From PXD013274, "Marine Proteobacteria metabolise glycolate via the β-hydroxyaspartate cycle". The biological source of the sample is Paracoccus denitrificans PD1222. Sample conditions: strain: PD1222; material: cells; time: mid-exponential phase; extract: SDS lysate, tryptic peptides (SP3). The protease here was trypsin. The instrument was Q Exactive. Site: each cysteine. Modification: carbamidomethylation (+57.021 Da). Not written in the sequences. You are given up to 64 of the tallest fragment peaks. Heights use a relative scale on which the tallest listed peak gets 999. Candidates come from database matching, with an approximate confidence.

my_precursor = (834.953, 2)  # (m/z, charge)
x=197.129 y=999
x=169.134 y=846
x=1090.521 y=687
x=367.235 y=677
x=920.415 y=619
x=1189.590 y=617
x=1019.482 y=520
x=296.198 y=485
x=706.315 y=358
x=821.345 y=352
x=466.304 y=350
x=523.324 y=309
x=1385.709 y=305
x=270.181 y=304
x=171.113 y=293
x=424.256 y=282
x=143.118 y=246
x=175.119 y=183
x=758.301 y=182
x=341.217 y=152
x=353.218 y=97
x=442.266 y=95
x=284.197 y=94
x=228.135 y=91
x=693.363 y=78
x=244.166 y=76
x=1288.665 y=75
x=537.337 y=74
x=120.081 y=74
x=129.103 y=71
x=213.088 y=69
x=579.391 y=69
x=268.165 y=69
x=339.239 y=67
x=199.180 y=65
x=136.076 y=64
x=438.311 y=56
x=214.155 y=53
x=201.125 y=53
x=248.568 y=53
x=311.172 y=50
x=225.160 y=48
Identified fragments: 129.103 is y1-H2O, 143.118 is a2, 169.134 is int. PV-CO, 171.113 is b2, 197.129 is int. PV, 244.166 is y2, 268.165 is int. GIP, 270.181 is int. VVA, 284.197 is b3, 296.198 is int. PVV, 367.235 is int. GIPV, 466.304 is int. PVVAV, 579.391 is b6, 693.363 is y13²⁺, 706.315 is y6, 821.345 is y7, 920.415 is y8, 1019.482 is y9, 1090.521 is y10, 1189.590 is y11, 1288.665 is y12, 1385.709 is y13
Candidate: LGIPVVAVVDTNCSPK
Match confidence: almost certain
Not ruled out: none in contention
Share of listed intensity explained: 79%
Cleavages seen: 10 of 15
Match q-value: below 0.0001
Protein: Small ribosomal subunit protein uS2 (rpsB, A1B8E9)